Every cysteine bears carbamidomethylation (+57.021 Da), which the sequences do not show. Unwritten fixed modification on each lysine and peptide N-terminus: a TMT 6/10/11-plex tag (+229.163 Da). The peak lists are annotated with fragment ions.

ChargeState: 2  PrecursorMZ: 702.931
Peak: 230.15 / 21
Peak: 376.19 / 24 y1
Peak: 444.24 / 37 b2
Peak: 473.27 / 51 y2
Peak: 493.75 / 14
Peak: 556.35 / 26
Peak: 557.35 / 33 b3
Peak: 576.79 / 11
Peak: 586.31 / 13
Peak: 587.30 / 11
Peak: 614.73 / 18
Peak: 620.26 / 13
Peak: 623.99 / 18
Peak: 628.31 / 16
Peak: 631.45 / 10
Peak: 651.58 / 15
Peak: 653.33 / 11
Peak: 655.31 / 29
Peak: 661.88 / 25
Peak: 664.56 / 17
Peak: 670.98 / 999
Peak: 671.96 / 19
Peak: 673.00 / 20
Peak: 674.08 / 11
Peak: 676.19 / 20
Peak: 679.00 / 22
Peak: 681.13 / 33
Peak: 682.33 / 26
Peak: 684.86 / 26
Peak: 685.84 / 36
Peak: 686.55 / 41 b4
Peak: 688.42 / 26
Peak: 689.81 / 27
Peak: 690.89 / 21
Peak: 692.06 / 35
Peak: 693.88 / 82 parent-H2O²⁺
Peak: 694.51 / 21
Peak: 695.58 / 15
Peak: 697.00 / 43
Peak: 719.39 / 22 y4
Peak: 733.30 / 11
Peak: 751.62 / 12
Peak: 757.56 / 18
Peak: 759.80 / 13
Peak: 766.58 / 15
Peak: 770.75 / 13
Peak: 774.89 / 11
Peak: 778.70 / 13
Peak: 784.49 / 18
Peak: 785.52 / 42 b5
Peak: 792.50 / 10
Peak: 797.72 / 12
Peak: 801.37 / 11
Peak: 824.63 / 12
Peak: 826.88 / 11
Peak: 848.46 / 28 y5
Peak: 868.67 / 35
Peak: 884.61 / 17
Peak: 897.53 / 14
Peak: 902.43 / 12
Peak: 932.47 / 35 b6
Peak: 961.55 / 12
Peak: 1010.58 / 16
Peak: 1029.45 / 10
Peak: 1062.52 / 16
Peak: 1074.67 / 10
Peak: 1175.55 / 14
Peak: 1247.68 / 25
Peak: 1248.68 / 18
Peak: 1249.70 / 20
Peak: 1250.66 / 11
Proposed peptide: TLIEVM[Oxidation]PK
Match confidence: 0.90
PTMs: oxidation on M6; Molecular formula: C58[13C]8H115N11[15N]2O17S; Theoretical neutral mass: 1403.8464 Da; Cleavages seen: 6 of 7; Protein: Cytoplasmic FMR1-interacting protein 2 (CYFIP2, Q96F07); Protein's organism: Homo sapiens; Measured neutral mass: 1403.847 Da; Stretches of unproven order: T1-L2

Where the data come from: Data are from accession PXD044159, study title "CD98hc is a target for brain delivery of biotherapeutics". Species of origin: Homo sapiens. The protease here was trypsin. The mass spectrometer used was Orbitrap Fusion, with CID as the fragmentation method. Low-resolution MS/MS; allow 0.5 m/z on fragment masses.